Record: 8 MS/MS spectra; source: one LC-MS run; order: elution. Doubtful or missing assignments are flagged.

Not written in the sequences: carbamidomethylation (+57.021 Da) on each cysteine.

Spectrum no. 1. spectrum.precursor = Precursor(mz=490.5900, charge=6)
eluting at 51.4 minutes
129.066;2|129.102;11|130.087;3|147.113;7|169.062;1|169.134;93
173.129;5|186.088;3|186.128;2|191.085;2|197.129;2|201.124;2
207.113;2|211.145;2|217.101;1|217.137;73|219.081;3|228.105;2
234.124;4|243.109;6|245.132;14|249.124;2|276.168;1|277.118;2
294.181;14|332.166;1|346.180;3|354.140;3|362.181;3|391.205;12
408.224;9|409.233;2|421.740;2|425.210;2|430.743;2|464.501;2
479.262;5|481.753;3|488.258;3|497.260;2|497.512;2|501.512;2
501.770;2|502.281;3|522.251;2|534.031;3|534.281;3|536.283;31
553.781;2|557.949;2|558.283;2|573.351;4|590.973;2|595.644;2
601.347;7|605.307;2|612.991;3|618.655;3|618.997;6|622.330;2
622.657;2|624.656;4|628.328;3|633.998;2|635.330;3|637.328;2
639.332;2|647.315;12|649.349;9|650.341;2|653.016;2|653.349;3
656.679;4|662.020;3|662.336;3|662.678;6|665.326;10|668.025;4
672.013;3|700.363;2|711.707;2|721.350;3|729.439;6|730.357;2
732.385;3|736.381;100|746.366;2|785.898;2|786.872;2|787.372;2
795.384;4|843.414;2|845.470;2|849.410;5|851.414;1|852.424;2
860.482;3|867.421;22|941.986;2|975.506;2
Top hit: LMSFRPIKMDAQ[+0.9840]EHKISLFEGANFK (confidence 75%) / LMSFRPIKMDAQEHKISLFEGANFK via the M+1 peak (confidence 15%)
The extra dalton could be deamidation or an isotope peak.
Explained peaks for the leading candidate:
- 147.113: y1 +K
- 294.181: y2 +F
- 408.224: y3 +N
- 479.262: y4 +A
- 536.283: y5 +G
- 665.326: y6 +E
- 736.381: y19+++
- 245.132: b2 +LM
- 332.166: b3 +S
- 635.330: b5 +FR
- 732.385: b6 +P
- 845.470: b7 +I
- 843.414: b14++
- 605.307: b15+++ +K
- 672.013: b17+++ +IS
- 129.102: y1-H2O
- 130.087: y1-NH3
- 647.315: y6-H2O
- 637.328: b11-NH3++
- 217.137: a2
- 129.066: internal GA
- 173.129: internal IS-CO
- 186.088: internal AN
- 191.085: internal MS-CO
- 201.124: internal IS
- 211.145: internal PI
- 219.081: internal MS
- 243.109: internal GAN
- 249.124: internal FE-CO
- 277.118: internal FE
- 488.258: internal SFRP
- 522.251: internal MSFR

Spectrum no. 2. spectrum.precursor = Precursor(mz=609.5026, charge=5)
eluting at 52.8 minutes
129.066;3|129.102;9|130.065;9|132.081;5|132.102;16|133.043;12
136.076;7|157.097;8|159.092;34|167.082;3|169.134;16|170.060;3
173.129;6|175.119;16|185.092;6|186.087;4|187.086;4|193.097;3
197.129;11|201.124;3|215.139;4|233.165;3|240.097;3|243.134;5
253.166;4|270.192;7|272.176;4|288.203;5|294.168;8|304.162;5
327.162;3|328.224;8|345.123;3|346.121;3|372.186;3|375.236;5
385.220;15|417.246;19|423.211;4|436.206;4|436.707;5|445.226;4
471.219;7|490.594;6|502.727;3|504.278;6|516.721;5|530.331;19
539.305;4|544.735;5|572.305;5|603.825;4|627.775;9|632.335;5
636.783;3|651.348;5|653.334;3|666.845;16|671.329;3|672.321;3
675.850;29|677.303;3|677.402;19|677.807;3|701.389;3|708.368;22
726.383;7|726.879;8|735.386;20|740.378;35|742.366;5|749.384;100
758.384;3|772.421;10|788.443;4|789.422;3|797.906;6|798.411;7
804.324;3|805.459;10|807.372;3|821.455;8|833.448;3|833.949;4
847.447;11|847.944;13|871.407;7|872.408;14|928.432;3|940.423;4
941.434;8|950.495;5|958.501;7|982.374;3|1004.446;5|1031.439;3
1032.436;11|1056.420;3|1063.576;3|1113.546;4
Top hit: SLKVESGAWIGYEHTSFCGQQFILER via the M+1 peak (confidence 80%) / SLKVESGAWIGYEHTSFCGQ[+0.9840]QFILER (confidence 10%)
The extra dalton could be deamidation or an isotope peak.
Explained peaks for the leading candidate:
- 175.119: y1 +R
- 304.162: y2 +E
- 417.246: y3 +L
- 530.331: y4 +I
- 677.402: y5 +F
- 805.459: y6 +Q
- 872.408: y22+++
- 201.124: b2 +SL
- 701.389: b7
- 772.421: b8 +A
- 958.501: b9 +W
- 173.129: a2
- 346.121: internal CGQ
- 133.043: C(cam) immonium
- 136.076: Y immonium
- 159.092: W immonium

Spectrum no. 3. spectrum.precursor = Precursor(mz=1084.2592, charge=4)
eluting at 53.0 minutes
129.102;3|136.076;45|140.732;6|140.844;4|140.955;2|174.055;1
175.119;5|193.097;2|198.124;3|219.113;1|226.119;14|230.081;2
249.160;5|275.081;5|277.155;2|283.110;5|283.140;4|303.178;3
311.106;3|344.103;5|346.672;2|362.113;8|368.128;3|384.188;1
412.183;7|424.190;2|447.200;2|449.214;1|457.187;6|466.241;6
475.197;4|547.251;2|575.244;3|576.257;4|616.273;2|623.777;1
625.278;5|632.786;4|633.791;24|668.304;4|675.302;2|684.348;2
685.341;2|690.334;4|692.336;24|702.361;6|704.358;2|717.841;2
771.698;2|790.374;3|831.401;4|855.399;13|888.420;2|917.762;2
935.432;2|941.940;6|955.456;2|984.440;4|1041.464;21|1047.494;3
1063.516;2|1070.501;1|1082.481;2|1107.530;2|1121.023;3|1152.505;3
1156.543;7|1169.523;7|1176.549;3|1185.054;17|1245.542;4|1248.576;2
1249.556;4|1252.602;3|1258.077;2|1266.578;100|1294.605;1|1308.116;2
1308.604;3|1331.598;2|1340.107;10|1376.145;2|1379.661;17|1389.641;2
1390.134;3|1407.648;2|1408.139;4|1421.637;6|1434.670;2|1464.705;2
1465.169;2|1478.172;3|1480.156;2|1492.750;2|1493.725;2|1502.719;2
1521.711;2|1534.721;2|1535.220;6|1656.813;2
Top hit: CNSIKVEGGTW[+31.9898]AVYERPNFAGYM[+15.9949]YILPQGEYPEYQR (confidence 85%)
Calculated mass: 4332.9885 Da | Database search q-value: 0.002 | Order taken from the database: C1-N2, K5-V6, G9-W11, Y14-R16, P17-N18, Y22-M23, P32-E33
Explained peaks:
- 175.119: y1 +R
- 303.178: y2 +Q
- 466.241: y3 +Y
- 692.336: y5 +PE
- 346.672: y5++
- 855.399: y6 +Y
- 984.440: y7 +E
- 1041.464: y8 +G
- 1169.523: y9 +Q
- 1266.578: y10 +P
- 633.791: y10++
- 1379.661: y11 +L
- 690.334: y11++
- 1492.750: y12 +I
- 275.081: b2 +CN
- 362.113: b3 +S
- 475.197: b4 +I
- 702.361: b6 +KV
- 831.401: b7 +E
- 888.420: b8 +G
- 632.786: b11++ +GTW[+31.9898]
- 668.304: b12++ +A
- 1434.670: b13 +V
- 717.841: b13++
- 941.940: b16++ +YER
- 1047.494: b18++ +PN
- 1121.023: b19++ +F
- 1156.543: b20++ +A
- 1185.054: b21++ +G
- 790.374: b21+++
- 1340.107: b23++ +YM[+15.9949]
- 1421.637: b24++ +Y
- 1478.172: b25++ +I
- 1534.721: b26++ +L
- 449.214: y3-NH3
- 1152.505: y9-NH3
- 576.257: y9-H2O++
- 1248.576: y10-H2O
- 1249.556: y10-NH3
- 625.278: y10-NH3++
- 344.103: b3-H2O
- 457.187: b4-H2O
- 684.348: b6-H2O
- 685.341: b6-NH3
- 623.777: b11-H2O++
- 1176.549: b21-NH3++
- 1258.077: b22-NH3++
- 1331.598: b23-NH3++
- 447.200: a4
- 198.124: internal PQ-CO
- 219.113: internal FA
- 226.119: internal PQ
- 249.160: internal YI-CO
- 277.155: internal YI
- 283.110: internal YM[+15.9949]-CO
- 283.140: internal PQG
- 311.106: internal YM[+15.9949]
- 368.128: internal GYM[+15.9949]
- 412.183: internal PQGE
- 424.190: internal M[+15.9949]YI
- 575.244: internal PQGEY
- 136.076: Y immonium
- 1535.220: b26++ iso1

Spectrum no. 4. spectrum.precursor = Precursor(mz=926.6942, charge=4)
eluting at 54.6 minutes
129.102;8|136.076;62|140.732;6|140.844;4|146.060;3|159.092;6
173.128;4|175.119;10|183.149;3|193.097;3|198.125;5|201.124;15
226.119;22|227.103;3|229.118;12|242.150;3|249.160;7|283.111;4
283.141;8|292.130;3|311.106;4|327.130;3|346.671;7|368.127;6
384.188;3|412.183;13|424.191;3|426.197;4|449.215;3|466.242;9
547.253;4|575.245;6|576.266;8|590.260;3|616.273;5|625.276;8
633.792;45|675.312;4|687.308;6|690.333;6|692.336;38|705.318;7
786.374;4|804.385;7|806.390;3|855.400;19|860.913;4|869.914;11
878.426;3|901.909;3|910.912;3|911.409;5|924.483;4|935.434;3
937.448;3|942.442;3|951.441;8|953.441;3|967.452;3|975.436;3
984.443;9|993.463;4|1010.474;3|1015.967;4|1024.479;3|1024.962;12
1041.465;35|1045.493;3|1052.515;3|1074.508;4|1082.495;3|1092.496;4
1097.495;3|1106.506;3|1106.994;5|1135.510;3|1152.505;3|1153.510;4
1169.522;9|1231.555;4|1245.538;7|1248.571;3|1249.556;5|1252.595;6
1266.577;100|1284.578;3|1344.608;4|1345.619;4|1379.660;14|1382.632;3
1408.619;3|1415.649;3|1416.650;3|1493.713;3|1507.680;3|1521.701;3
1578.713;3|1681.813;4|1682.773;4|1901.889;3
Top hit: VEGGTW[+3.9949]AVYERPNFAGYM[+15.9949]YILPQGEYPEYQR (confidence 90%)
Calculated mass: 3702.7089 Da | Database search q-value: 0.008 | Order taken from the database: V1-E2, G3-A7, E10-R11, P12-G16, Y19-I20, P27-E28, Y29-Q30
Explained peaks:
- 175.119: y1 +R
- 466.242: y3 +YQ
- 692.336: y5 +PE
- 346.671: y5++
- 855.400: y6 +Y
- 984.443: y7 +E
- 1041.465: y8 +G
- 1169.522: y9 +Q
- 1266.577: y10 +P
- 633.792: y10++
- 1379.660: y11 +L
- 690.333: y11++
- 229.118: b2 +VE
- 705.318: b7
- 804.385: b8 +V
- 967.452: b9 +Y
- 1252.595: b11 +ER
- 869.914: b16++
- 1901.889: b17 +Y
- 951.441: b17++
- 1024.962: b18++ +M[+15.9949]
- 449.215: y3-NH3
- 675.312: y5-NH3
- 1152.505: y9-NH3
- 1248.571: y10-H2O
- 1249.556: y10-NH3
- 625.276: y10-NH3++
- 426.197: b5-H2O
- 616.273: b6-H2O
- 687.308: b7-H2O
- 786.374: b8-H2O
- 860.913: b16-H2O++
- 942.442: b17-H2O++
- 1097.495: b19-H2O++
- 1416.650: b25-NH3++
- 201.124: a2
- 198.125: internal PQ-CO
- 226.119: internal PQ
- 227.103: internal PE
- 283.111: internal YM[+15.9949]-CO
- 283.141: internal PQG
- 292.130: internal TW[+3.9949]
- 311.106: internal YM[+15.9949]
- 368.127: internal GYM[+15.9949]
- 412.183: internal PQGE
- 424.191: internal M[+15.9949]YI
- 575.245: internal PQGEY
- 136.076: Y immonium
- 159.092: W immonium
- 1153.510: y9-NH3 iso1

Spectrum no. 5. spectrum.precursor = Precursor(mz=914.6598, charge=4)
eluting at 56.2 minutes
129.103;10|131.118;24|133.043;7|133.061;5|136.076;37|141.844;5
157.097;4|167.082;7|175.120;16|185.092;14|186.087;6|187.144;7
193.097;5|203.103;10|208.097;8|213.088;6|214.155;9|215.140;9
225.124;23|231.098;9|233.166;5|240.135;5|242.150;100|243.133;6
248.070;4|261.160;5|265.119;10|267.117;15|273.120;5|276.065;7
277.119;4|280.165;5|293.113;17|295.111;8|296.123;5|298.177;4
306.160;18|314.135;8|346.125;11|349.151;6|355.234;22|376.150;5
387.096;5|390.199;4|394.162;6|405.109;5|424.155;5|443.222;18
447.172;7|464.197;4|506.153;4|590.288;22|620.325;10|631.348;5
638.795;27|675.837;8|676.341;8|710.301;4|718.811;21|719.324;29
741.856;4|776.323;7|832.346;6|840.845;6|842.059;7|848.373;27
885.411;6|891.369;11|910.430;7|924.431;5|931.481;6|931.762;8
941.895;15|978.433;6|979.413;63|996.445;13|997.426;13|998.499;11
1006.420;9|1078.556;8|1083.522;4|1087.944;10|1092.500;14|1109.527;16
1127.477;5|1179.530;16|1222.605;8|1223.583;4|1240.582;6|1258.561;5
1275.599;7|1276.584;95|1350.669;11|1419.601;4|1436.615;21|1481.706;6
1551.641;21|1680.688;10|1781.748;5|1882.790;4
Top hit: IQIFEKGDFSGQMYETTEDCPSIMEQ[+0.9840]FHMR (confidence 99%)
Calculated mass: 3654.5775 Da | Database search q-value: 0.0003 | Order taken from the database: I1-Q2, F4-E5, K6-D8, S10-G11
Explained peaks:
- 175.120: y1 +R
- 306.160: y2 +M
- 443.222: y3 +H
- 590.288: y4 +F
- 719.324: y5 +Q[+0.9840]
- 848.373: y6 +E
- 979.413: y7 +M
- 1092.500: y8 +I
- 1179.530: y9 +S
- 1276.584: y10 +P
- 638.795: y10++
- 1436.615: y11 +C
- 718.811: y11++
- 1551.641: y12 +D
- 776.323: y12++
- 1680.688: y13 +E
- 840.845: y13++
- 1781.748: y14 +T
- 891.369: y14++
- 1882.790: y15 +T
- 941.895: y15++
- 1006.420: y16++ +E
- 1087.944: y17++ +Y
- 242.150: b2 +IQ
- 355.234: b3 +I
- 631.348: b5 +FE
- 931.481: b8 +KGD
- 1078.556: b9 +F
- 1222.605: b11 +SG
- 1350.669: b12 +Q
- 675.837: b12++
- 1481.706: b13 +M
- 1258.561: y10-H2O
- 1419.601: y11-NH3
- 710.301: y11-NH3++
- 225.124: b2-NH3
- 214.155: a2
- 157.097: internal PS-CO
- 167.082: internal PS-H2O
- 185.092: internal PS
- 186.087: internal GQ
- 203.103: internal TT
- 213.088: internal ET-H2O
- 231.098: internal ET
- 233.166: internal IF-CO
- 248.070: internal DC-CO
- 261.160: internal IF
- 265.119: internal YE-CO
- 267.117: internal MY-CO
- 273.120: internal SGQ
- 276.065: internal DC
- 277.119: internal FE
- 280.165: internal PSI-H2O
- 293.113: internal YE
- 295.111: internal MY
- 298.177: internal PSI
- 346.125: internal TED
- 376.150: internal YET-H2O
- 387.096: internal EDC-H2O
- 394.162: internal YET
- 405.109: internal EDC
- 424.155: internal MYE
- 447.172: internal TTED
- 506.153: internal TEDC
- 133.043: C(cam) immonium
- 136.076: Y immonium
- 676.341: b12++ iso1

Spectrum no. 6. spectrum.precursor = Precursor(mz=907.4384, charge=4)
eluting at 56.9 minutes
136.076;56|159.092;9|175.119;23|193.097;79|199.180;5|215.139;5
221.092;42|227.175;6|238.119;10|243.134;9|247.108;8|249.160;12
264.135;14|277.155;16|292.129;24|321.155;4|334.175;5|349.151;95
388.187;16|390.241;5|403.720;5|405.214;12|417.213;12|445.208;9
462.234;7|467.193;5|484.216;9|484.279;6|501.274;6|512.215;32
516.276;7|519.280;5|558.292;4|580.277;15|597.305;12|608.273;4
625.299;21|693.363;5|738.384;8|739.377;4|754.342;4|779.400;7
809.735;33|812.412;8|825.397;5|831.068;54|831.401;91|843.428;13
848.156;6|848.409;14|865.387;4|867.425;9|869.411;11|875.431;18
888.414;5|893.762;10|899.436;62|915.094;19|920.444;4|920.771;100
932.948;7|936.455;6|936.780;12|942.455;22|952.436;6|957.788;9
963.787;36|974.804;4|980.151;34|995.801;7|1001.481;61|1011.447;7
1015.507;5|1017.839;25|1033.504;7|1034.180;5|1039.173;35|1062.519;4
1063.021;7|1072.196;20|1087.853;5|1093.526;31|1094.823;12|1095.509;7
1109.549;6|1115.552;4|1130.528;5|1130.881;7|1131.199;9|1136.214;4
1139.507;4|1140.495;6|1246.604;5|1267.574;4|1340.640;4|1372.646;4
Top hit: GYQYLLEPGDFRHWN[+0.9840]EWGAFQPQM[+15.9949]QSLRR (confidence 65%) / GYQYLLEPGDFRHWNEWGAFQPQM[+15.9949]QSLRR via the M+1 peak (confidence 25%)
The extra dalton could be deamidation or an isotope peak.
Explained peaks for the leading candidate:
- 175.119: y1 +R
- 403.720: y6++
- 516.276: y8++ +PQ
- 875.431: y14++
- 932.948: y15++ +N[+0.9840]
- 831.068: y19+++
- 869.411: y20+++ +D
- 888.414: y21+++ +G
- 920.771: y22+++ +P
- 963.787: y23+++ +E
- 1001.481: y24+++ +L
- 1039.173: y25+++ +L
- 1093.526: y26+++ +Y
- 1136.214: y27+++ +Q
- 221.092: b2 +GY
- 349.151: b3 +Q
- 512.215: b4 +Y
- 625.299: b5 +L
- 738.384: b6 +L
- 867.425: b7 +E
- 484.279: y8-CH4SO++
- 843.428: y14-CH4SO++
- 608.273: b5-NH3
- 193.097: a2
- 321.155: a3
- 597.305: a5
- 199.180: internal LL-CO
- 215.139: internal LE-CO
- 227.175: internal LL
- 243.134: internal LE
- 249.160: internal YL-CO
- 264.135: internal YQ-CO
- 277.155: internal YL
- 292.129: internal YQ
- 390.241: internal YLL
- 405.214: internal QYL
- 519.280: internal YLLE
- 136.076: Y immonium
- 159.092: W immonium
- 831.401: y19+++ iso1

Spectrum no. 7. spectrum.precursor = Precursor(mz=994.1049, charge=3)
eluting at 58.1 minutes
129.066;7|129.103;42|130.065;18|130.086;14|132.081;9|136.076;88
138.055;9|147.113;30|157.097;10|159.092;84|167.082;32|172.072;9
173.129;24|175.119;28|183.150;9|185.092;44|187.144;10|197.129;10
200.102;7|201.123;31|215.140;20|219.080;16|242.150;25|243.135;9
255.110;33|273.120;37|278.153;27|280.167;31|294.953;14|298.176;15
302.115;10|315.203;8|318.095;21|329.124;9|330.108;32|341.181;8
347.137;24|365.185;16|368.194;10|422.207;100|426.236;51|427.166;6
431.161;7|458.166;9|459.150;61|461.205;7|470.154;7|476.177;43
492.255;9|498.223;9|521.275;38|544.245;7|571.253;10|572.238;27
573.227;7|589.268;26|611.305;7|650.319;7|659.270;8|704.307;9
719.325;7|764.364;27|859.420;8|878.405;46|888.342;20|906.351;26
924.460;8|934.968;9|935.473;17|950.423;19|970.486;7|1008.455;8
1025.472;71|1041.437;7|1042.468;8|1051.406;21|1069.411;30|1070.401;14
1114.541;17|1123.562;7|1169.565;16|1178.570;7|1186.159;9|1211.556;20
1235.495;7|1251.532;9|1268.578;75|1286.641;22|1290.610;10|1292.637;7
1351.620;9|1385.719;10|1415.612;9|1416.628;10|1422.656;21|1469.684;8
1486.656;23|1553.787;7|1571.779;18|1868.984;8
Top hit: QW[+31.9898]EISDDYPSLQAM[+15.9949]GWFNNEVGSMK (confidence 90%)
Calculated mass: 2979.2691 Da | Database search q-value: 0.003 | Order taken from the database: Q1-W2, S5-D7, P9-Q12
Explained peaks:
- 147.113: y1 +K
- 278.153: y2 +M
- 365.185: y3 +S
- 422.207: y4 +G
- 521.275: y5 +V
- 650.319: y6 +E
- 764.364: y7 +N
- 878.405: y8 +N
- 1025.472: y9 +F
- 1211.556: y10 +W
- 1268.578: y11 +G
- 1415.612: y12 +M[+15.9949]
- 1486.656: y13 +A
- 347.137: b2 +QW[+31.9898]
- 476.177: b3 +E
- 589.268: b4 +I
- 906.351: b7 +SDD
- 1069.411: b8 +Y
- 129.103: y1-H2O
- 130.086: y1-NH3
- 1008.455: y9-NH3
- 1351.620: y12-CH4SO
- 1422.656: y13-CH4SO
- 329.124: b2-H2O
- 330.108: b2-NH3
- 458.166: b3-H2O
- 459.150: b3-NH3
- 571.253: b4-H2O
- 572.238: b4-NH3
- 659.270: b5-NH3
- 888.342: b7-H2O
- 1051.406: b8-H2O
- 1235.495: b10-H2O
- 157.097: internal VG
- 167.082: internal PS-H2O
- 173.129: internal IS-CO
- 185.092: internal PS
- 200.102: internal QA
- 201.123: internal IS
- 215.140: internal EI-CO
- 219.080: internal AM[+15.9949]
- 242.150: internal LQ
- 243.135: internal EI
- 280.167: internal PSL-H2O
- 298.176: internal PSL
- 318.095: internal SDD
- 426.236: internal PSLQ
- 461.205: internal W[+31.9898]EI
- 136.076: Y immonium
- 159.092: W immonium

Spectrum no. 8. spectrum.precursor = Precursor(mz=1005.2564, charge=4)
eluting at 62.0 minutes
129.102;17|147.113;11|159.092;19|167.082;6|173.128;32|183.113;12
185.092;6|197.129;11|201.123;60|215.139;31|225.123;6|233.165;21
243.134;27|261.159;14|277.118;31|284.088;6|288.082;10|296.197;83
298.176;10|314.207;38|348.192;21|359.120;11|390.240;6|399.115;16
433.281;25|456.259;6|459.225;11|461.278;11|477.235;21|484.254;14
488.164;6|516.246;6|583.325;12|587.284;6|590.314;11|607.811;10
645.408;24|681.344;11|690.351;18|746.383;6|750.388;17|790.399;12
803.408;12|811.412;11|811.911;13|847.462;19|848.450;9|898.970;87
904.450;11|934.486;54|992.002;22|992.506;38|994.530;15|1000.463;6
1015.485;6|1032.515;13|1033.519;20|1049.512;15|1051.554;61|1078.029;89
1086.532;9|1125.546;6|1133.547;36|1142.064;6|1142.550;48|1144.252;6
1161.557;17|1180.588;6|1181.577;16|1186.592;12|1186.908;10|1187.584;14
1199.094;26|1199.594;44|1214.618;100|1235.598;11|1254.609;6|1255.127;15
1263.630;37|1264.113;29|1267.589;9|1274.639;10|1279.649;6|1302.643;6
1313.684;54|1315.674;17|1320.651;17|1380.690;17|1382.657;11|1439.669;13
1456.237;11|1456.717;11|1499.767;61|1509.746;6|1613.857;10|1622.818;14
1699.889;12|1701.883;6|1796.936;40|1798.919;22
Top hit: ISLFEGANFKGNTIEIQ[+0.9840]GDDAPSLWVYGFSDRVGSVK (confidence 90%)
Calculated mass: 4016.9796 Da | Order taken from the database: I1-S2, G6-T13, S23-L24, S30-D31, R32-V33, G34-V36
Explained peaks:
- 147.113: y1 +K
- 390.240: y4 +GSV
- 645.408: y6 +RV
- 847.462: y8 +SD
- 994.530: y9 +F
- 1051.554: y10 +G
- 1214.618: y11 +Y
- 607.811: y11++
- 1313.684: y12 +V
- 1499.767: y13 +W
- 750.388: y13++
- 1699.889: y15 +SL
- 1796.936: y16 +P
- 898.970: y16++
- 934.486: y17++ +A
- 992.002: y18++ +D
- 1049.512: y19++ +D
- 1078.029: y20++ +G
- 1142.550: y21++ +Q[+0.9840]
- 1199.094: y22++ +I
- 1263.630: y23++ +E
- 1186.592: y33+++
- 1235.598: y34+++ +F
- 201.123: b2 +IS
- 314.207: b3 +L
- 461.278: b4 +F
- 590.314: b5 +E
- 690.351: b13++
- 811.412: b15++ +IE
- 129.102: y1-H2O
- 1133.547: y21-H2O++
- 1254.609: y23-H2O++
- 183.113: b2-H2O
- 296.197: b3-H2O
- 681.344: b13-H2O++
- 173.128: a2
- 433.281: a4
- 167.082: internal PS-H2O
- 185.092: internal PS
- 197.129: internal TI-H2O
- 215.139: internal TI
- 225.123: internal IE-H2O
- 233.165: internal LF-CO
- 243.134: internal IE
- 261.159: internal LF
- 277.118: internal FE
- 288.082: internal GDD
- 298.176: internal PSL
- 348.192: internal SLF
- 359.120: internal GDDA
- 477.235: internal SLFE
- 484.254: internal PSLW
- 583.325: internal PSLWV
- 746.383: internal PSLWVY
- 159.092: W immonium
- 811.911: b15++ iso1
- 992.506: y18++ iso1
- 1199.594: y22++ iso1

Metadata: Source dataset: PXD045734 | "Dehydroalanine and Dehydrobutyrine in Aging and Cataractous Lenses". Species of origin: Homo sapiens. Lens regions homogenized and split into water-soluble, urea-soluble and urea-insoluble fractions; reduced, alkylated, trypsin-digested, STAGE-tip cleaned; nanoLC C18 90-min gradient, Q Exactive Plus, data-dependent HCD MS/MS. Conditions of this sample: material: lens fiber cells; extract: urea-soluble fraction; lens region: inner nucleus. enzyme=trypsin. Ions fragmented via HCD.